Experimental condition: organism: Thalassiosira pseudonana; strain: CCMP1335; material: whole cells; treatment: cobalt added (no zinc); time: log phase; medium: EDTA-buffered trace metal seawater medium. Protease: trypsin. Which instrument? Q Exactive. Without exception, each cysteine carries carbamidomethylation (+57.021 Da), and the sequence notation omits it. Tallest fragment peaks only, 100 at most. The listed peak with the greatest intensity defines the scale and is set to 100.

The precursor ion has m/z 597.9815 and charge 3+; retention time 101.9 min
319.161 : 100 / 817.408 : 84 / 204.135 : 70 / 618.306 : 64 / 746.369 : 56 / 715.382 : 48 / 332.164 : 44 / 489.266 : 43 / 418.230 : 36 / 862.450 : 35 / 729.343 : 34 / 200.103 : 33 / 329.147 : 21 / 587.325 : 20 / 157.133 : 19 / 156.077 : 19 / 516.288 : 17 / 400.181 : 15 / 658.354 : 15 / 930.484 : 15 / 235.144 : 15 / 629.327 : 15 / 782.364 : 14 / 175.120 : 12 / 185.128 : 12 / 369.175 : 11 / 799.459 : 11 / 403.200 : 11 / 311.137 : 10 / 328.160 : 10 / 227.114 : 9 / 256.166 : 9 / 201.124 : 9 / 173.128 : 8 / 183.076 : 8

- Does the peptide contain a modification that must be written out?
  Yes: oxidation on M3.

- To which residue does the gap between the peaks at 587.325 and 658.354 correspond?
  The two peaks differ by 71.029; this matches alanine (A), residue mass 71.037.

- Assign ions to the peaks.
  204.135 is y2; 319.161 is y3; 418.230 is y4; 489.266 is y5; 618.306 is y6; 746.369 is y7; 817.408 is y8; 930.484 is y9; 185.128 is b2; 332.164 is b3; 516.288 is b5; 587.325 is b6; 658.354 is b7; 715.382 is b8; 862.450 is b9; 729.343 is y7-NH3; 157.133 is a2; 200.103 is int(AQ); 256.166 is int(LAA); 311.137 is int(AQE-H2O); 329.147 is int(AQE); 400.181 is int(AQEA); 403.200 is int(AM(ox)LA)

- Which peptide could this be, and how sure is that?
  LAM(ox)LAAAGFLAQEAVDGK
Match probability: 99%
Other contenders: none

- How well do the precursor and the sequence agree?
  Since the calculated m/z is 597.9818, the error works out to -0.6 ppm.